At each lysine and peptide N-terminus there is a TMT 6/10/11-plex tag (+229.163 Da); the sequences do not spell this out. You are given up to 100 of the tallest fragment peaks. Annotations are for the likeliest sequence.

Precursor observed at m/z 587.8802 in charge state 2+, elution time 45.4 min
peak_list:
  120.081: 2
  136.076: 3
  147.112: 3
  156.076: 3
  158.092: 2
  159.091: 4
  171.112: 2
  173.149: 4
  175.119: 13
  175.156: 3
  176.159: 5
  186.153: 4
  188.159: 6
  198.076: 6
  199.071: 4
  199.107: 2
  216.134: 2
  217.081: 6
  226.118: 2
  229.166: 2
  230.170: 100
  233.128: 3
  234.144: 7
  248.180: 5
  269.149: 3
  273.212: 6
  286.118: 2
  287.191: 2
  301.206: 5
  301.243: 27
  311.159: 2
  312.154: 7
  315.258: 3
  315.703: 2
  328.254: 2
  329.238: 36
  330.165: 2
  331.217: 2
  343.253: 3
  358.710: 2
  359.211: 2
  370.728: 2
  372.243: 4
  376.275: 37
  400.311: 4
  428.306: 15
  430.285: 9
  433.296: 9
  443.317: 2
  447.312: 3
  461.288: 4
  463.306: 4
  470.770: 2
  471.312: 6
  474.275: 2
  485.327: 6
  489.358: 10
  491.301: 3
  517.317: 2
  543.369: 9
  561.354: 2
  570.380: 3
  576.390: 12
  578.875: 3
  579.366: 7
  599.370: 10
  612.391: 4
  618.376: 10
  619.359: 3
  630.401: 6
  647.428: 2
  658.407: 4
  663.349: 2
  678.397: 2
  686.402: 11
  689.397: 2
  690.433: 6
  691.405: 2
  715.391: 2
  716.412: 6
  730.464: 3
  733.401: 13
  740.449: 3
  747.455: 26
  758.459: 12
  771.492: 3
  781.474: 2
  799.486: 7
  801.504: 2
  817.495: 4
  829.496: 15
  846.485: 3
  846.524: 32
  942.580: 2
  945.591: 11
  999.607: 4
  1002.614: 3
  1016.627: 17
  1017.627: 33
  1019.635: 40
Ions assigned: 376.275 [y1 +K], 489.358 [y2 +L], 576.390 [y3 +S], 690.433 [y4 +N], 747.455 [y5 +G], 846.524 [y6 +V], 329.238 [b1 +V], 428.306 [b2 +V], 485.327 [b3 +G], 599.370 [b4 +N], 686.402 [b5 +S], 799.486 [b6 +L], 829.496 [y6-NH3], 781.474 [b6-H2O], 301.243 [a1], 400.311 [a2], 658.407 [a5], 771.492 [a6], 578.875 [prec-H2O²⁺], 579.366 [prec-NH3²⁺], 230.170 [whole tag]
Call: VVGNSLK (99%)
Precursor error: -2.4 ppm
From protein: Tropomyosin-2 (Tm2, P09491)
Location: 199-205

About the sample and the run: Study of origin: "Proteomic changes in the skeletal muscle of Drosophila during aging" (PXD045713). Species sampled: Drosophila melanogaster. Sample details: run type: fraction series; strain: w1118; material: thorax (skeletal muscle), male; mixed conditions: age 1 week and 8 weeks; fraction: 4. The peptides result from digestion with trypsin. The measurements used Orbitrap Fusion as the mass spectrometer and HCD for fragmentation.